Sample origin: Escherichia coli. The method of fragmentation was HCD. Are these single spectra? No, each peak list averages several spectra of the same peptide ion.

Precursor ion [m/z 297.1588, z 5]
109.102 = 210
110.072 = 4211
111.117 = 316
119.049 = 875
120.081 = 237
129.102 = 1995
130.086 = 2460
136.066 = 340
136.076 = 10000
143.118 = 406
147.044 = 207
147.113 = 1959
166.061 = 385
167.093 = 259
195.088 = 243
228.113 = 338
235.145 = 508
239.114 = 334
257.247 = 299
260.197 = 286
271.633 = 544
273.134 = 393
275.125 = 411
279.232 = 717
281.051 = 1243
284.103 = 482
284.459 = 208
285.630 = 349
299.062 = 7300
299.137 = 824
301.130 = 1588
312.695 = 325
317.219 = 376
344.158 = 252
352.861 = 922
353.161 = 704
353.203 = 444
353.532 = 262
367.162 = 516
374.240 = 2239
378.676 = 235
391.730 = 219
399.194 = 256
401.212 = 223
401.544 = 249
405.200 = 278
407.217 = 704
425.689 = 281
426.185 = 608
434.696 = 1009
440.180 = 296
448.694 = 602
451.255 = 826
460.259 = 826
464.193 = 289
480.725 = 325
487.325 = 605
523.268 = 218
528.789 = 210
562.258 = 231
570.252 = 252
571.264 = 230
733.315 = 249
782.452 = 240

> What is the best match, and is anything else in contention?
VYYHHTGHIGGIK
Match probability: 0.99
Next best: n/a

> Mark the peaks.
110.072 imm H | 129.102 y1-18 | 130.086 y1-17 | 136.076 imm Y | 147.113 y1 | 167.093 int GH-28 | 195.088 int GH | 235.145 a2 | 239.114 int HT | 260.197 y2 | 273.134 int YH-28 | 275.125 int HH | 301.130 int YH | 312.695 y6^2 | 317.219 y3 | 352.861 y10^3 | 374.240 y4 | 391.730 y8^2 | 407.217 y11^3 | 451.255 y9-18^2 | 460.259 y9^2 | 464.193 int YYH | 487.325 y5 | 528.789 y10^2 | 782.452 y8

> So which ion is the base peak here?
m/z 136.076 represents imm Y, namely the immonium ion of tyrosine.

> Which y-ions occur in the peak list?
y1, y2, y3, y4, y5, y6, y8, y9, y10 and y11.

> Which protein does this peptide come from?
Large ribosomal subunit protein uL13 (rplM, P0AA10), residues 73 to 85.